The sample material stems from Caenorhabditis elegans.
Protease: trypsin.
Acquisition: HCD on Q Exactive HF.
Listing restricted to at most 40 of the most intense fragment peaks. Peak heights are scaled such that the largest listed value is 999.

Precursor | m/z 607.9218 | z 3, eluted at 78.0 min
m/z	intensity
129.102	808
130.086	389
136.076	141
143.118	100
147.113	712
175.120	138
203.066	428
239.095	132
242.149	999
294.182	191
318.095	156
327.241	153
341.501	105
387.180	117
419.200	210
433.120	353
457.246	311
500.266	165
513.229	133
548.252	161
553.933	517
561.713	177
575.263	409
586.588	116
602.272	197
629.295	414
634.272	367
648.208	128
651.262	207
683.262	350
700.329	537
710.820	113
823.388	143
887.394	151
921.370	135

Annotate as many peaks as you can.
147.11	y1
294.18	y2
457.25	y3
629.30	y5
700.33	y6
419.20	y7(2+)
683.26	b11(2+)
129.10	y1-H2O
130.09	y1-NH3
710.82	y12-H3PO4(2+)
387.18	b3-H3PO4
500.27	b4-H3PO4
887.39	b7-H3PO4
921.37	b7-CH4SO
548.25	b9-H3PO4(2+)
634.27	b11-H3PO4(2+)
575.26	prec-H3PO4(3+)
586.59	prec-CH4SO(3+)
136.08	imm(Y)

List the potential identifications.
RM(ox)T(ph)IEEEHAGDYFK
How sure: very high, 99%

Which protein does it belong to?
Pyruvate kinase (pyk-1, B7WNA0), residues 386 to 399.

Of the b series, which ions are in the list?
b11.

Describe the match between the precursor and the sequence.
The error is -0.3 ppm, given a calculated m/z of 607.9220.